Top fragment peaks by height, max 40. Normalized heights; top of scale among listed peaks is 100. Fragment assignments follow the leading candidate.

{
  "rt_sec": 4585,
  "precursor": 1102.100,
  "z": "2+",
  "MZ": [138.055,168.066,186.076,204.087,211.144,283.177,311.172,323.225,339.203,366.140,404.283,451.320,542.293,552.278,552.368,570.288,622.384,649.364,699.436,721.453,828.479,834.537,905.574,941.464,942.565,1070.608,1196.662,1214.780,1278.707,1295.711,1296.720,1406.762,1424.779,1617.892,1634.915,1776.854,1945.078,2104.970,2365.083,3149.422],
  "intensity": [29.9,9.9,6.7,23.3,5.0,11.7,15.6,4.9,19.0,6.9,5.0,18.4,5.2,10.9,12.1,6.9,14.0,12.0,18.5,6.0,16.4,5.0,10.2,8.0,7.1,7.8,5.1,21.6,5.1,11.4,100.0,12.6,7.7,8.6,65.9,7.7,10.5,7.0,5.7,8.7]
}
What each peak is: y1 +K[TMTpro] 451.320; y2 +T 552.368; y3 +F 699.436; y4 +E 828.479; y6 +EL 1070.608; y8 +PQ 1295.711; b7 570.288; b7-H2O 552.278; a7 542.293; int(PGGV) 311.172; int(PLQ) 339.203
Top hit: TSAPGGVPLQPQELEFTK[TMTpro]
Assignment confidence: good
Competing matches: -
Mods: a TMTpro tag on K18; Molecular formula: C93[13C]7H160N22[15N]2O31; Matched intensity: 25%; Cleavages seen: 7 of 17; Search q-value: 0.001; Protein: Cytochrome b-c1 complex subunit 2, mitochondrial (Uqcrc2, P32551); Taxon: Rattus norvegicus; Residues the ladder does not order: T1-V7, P8-Q10, P11-Q12, E13-L14

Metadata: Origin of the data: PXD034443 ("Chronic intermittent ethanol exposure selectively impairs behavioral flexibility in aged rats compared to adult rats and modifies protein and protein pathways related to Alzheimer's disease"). The material is from Rattus norvegicus. Protease used: trypsin. Instrument for these spectra: Q Exactive HF.